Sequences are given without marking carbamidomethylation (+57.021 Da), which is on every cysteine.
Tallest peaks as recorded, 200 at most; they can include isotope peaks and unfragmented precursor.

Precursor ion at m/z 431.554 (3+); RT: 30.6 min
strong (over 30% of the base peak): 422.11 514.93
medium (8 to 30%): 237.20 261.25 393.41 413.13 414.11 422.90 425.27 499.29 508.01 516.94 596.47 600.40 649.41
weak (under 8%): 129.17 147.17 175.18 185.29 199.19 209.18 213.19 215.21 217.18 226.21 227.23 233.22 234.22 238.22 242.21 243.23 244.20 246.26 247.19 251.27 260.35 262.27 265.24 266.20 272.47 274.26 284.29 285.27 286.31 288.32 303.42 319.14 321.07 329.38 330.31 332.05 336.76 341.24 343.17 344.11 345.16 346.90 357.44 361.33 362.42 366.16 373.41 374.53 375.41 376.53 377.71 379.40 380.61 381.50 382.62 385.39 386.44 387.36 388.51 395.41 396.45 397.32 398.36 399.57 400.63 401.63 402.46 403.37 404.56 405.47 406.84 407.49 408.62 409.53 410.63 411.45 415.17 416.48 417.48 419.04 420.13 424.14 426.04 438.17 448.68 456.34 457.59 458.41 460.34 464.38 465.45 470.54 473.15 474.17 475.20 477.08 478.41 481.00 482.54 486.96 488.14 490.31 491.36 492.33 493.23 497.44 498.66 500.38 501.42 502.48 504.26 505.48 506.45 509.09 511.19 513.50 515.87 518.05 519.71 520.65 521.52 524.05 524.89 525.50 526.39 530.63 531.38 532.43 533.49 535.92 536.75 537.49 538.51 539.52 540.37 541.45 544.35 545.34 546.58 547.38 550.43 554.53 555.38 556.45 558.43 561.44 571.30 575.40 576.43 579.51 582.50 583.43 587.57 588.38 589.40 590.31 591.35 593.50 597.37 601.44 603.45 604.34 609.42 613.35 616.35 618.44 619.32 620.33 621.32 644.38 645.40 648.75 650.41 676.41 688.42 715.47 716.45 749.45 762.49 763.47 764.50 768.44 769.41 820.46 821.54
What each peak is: y(1) +K at 147.17, y(2) +N at 261.25, y(5) +APD at 544.35, y(7)(2+) +LK at 393.41, y(9)(2+) +NE at 514.93, y(10)(2+) +Y at 596.47, b(2) +TY at 265.24, b(5) +NEL at 621.32, b(7) +KA at 820.46, b(9)(2+) +PD at 516.94, a(2) or y(4)(2+) at 237.20, y(5)+i at 545.34, b(7)+i at 821.54
Best candidate: TYNELKAPDNK
Assignment confidence: 99%
Mods: none | Matched intensity: 28% | Precursor neutral mass: 1291.640 Da | Residues the ladder does not order: N3-E4, P8-D9

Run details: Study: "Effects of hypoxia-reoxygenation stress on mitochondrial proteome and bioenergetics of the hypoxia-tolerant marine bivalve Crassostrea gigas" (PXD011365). The sample was obtained from Magallana gigas. Experimental condition: material: gill mitochondria; extract: phosphoprotein-enriched mitochondrial proteins. Enzymatic digestion was performed using trypsin. Fragmentation mode: CID. Fragment tolerance: 0.5 m/z.